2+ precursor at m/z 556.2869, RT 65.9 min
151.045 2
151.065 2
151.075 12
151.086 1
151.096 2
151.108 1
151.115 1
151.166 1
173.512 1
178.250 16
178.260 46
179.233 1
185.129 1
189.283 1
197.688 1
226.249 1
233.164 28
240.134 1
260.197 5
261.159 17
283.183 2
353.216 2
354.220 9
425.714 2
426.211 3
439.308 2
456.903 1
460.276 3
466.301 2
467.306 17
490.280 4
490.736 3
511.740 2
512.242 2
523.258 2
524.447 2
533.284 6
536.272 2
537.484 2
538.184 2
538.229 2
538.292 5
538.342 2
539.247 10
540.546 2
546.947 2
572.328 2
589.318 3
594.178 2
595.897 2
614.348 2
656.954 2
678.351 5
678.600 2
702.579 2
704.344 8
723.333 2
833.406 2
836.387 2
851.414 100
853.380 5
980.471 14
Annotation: 233.164 -> a2; 260.197 -> y2; 261.159 -> b2; 426.211 -> y7++; 460.276 -> y4; 490.736 -> b8++; 523.258 -> b4; 589.318 -> y5; 704.344 -> y6; 723.333 -> b6; 833.406 -> y7-H2O; 851.414 -> y7; 980.471 -> b8
Interpretation: FIFDEAEKL, probability 99%
Mods: none | Error: -0.4 ppm | Intensity explained: 49% | Bonds covered: 7 of 8 | From protein: Torsin-3A (TOR3A, Q9H497) | Position in protein: 232-240 | Measured neutral mass: 1110.559 Da | Order taken from the database: F1-I2

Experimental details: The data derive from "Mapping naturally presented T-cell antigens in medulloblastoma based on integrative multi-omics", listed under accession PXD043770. The sample was obtained from Homo sapiens. Sample details: material: brain tumor tissue; clinical group: medulloblastoma; extract: HLA class I immunoprecipitation (W6/32). The workflow contained no protease digestion step. Mass spectrometer: Orbitrap Fusion Lumos. Fragmentation method: CID.